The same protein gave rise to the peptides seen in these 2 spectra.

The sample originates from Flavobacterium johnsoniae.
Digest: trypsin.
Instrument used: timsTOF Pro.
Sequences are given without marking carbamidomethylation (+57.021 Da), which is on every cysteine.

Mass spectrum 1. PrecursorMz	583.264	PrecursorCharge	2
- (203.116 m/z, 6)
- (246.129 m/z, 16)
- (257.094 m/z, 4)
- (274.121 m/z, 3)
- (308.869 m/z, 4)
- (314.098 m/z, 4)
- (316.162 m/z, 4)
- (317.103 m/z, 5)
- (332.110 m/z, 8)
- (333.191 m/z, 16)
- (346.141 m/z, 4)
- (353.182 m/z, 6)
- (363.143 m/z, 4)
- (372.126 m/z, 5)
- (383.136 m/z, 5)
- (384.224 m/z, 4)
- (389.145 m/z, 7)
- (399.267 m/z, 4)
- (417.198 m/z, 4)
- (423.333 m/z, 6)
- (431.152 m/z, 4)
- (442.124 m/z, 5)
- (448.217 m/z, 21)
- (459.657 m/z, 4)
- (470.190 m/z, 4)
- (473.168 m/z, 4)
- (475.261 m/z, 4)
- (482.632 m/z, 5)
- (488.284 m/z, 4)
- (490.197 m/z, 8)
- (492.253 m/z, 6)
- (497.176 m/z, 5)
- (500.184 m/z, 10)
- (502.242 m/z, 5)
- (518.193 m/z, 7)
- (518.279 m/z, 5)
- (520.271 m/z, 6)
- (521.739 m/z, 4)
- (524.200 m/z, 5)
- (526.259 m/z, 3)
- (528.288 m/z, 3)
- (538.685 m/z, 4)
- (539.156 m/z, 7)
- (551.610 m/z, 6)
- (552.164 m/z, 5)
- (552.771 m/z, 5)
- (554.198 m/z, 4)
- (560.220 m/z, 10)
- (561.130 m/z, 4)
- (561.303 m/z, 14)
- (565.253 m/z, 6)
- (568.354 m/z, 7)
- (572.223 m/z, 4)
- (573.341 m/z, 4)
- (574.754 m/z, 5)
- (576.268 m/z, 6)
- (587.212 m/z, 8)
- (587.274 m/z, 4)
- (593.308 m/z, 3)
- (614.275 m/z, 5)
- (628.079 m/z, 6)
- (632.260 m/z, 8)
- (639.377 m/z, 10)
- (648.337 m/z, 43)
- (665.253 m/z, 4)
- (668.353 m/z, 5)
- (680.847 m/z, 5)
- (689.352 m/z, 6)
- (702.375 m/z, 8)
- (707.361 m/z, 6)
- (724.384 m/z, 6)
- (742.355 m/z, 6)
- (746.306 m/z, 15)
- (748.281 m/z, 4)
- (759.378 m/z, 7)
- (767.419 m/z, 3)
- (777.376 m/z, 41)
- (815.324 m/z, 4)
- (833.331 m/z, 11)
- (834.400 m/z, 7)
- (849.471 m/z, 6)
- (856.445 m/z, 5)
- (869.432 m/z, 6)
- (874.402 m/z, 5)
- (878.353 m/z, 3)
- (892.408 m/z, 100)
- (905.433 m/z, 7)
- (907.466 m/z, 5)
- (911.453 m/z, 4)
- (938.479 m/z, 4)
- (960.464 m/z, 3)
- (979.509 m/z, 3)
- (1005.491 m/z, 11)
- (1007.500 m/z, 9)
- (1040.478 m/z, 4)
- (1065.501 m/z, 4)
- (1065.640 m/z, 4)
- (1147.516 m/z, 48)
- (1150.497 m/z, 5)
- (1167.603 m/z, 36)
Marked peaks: 246.129 a2, 274.121 b2, 314.098 DES-H2O internal, 316.162 y2-NH3, 332.110 DES internal, 333.191 y2, 389.145 b3, 448.217 y3, 490.197 a4, 500.184 b4-H2O, 518.193 b4, 561.303 y4, 574.754 prec-NH3++, 587.212 b5-H2O, 648.337 y5, 777.376 y6, 815.324 b7-H2O, 833.331 b7, 874.402 y7-H2O, 892.408 y7, 1005.491 y8
Proposed peptide: CLDESIDWK 99%

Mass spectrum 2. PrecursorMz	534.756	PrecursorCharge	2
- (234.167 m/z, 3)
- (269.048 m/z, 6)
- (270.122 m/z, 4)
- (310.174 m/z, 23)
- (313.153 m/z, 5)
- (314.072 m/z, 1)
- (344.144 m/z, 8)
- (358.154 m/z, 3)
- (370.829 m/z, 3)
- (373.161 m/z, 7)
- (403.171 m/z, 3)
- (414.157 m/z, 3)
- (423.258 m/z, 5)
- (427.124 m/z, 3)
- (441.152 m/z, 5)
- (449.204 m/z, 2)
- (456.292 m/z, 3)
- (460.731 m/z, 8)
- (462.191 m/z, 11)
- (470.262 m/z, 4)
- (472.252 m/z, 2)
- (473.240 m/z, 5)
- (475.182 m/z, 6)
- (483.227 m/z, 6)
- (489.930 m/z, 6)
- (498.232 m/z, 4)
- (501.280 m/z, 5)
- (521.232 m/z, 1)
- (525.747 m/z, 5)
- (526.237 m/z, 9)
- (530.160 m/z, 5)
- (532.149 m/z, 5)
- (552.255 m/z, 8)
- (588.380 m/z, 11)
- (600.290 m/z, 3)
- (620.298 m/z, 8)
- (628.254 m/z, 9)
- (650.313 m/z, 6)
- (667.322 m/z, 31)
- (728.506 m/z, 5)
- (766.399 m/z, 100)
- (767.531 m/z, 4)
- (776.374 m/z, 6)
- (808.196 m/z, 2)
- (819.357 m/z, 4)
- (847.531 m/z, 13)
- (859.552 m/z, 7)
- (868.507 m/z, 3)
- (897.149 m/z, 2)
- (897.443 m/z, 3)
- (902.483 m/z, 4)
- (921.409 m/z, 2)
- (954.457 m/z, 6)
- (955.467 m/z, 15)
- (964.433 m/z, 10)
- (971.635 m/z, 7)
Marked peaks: 310.174 y2, 344.144 VDE internal, 423.258 y3, 475.182 MVDE internal, 525.747 prec-H2O++, 526.237 prec-NH3++, 650.313 y5-NH3, 667.322 y5, 766.399 y6, 897.443 y7, 954.457 y8
Proposed peptide: NGMVDEIYK 99%

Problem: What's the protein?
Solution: chitinase (SAMN05444388_102313, A0A1M5IZ07).

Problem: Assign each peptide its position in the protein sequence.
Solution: CLDESIDWK (183-191), NGMVDEIYK (351-359).

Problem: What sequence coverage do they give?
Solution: covered=18; length=364 residues; coverage=5%